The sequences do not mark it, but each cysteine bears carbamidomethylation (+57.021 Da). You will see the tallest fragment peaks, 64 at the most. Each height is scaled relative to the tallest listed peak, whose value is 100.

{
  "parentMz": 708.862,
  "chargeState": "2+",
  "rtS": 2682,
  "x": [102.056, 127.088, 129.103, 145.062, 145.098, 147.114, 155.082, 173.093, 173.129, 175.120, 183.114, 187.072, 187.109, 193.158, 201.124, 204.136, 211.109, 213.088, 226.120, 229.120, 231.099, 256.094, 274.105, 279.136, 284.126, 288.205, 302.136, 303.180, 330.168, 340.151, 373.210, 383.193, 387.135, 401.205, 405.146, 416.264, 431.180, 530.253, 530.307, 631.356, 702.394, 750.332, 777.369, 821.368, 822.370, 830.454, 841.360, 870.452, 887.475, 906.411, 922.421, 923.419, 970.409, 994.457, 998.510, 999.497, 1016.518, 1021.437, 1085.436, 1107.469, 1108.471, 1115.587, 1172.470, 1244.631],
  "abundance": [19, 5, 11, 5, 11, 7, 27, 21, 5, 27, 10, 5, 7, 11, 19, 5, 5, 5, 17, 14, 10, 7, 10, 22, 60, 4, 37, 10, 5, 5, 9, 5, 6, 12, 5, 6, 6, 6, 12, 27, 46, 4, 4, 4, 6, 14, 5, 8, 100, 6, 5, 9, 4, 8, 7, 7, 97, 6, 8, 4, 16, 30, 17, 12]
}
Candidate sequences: {"ATQ[Deamidated]VEGQATNLQR": "very strong"}
Molecular formula: C57H97N19O23
Calculated mass: 1415.7005 Da
Matched intensity: 72%
Cleavages seen: 11 of 12
Source protein: Junction plakoglobin (JUP, P14923)
Position in protein: 103-115
Annotated peaks:
| m/z | ion |
|---|---|
| 887.48 | y8 |
| 1016.52 | y9 |
| 284.13 | b3-H2O |
| 702.39 | y6 |
| 302.14 | b3 |
| 1115.59 | y10 |
| 155.08 | b2-H2O |
| 175.12 | y1 |
| 631.36 | y5 |
| 173.09 | b2 |
| 201.12 | Q[Deamidated]V-CO internal |
| 102.06 | E immonium |
| 830.45 | y7 |
| 229.12 | Q[Deamidated]V internal |
| 401.21 | b4 |
| 530.31 | y4 |
| 1244.63 | y11 |
| 145.10 | a2 |
| 303.18 | y2 |
| 231.10 | TQ[Deamidated] internal |
| 373.21 | a4 |
| 870.45 | y8-NH3 |
| 999.50 | y9-NH3 |
| 998.51 | y9-H2O |
| 416.26 | y3 |
| 530.25 | b5 |
| 383.19 | b4-H2O |
| 213.09 | TQ[Deamidated]-H2O internal |
| 187.07 | EG internal |
| 330.17 | TQ[Deamidated]V internal |

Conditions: The sample was sourced from Homo sapiens. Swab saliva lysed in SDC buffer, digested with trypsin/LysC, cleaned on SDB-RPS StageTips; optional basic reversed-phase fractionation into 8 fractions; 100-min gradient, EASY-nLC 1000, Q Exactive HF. Experimental condition: material: saliva; clinical group: healthy; fraction: 6. The technique used to fragment the peptides was HCD.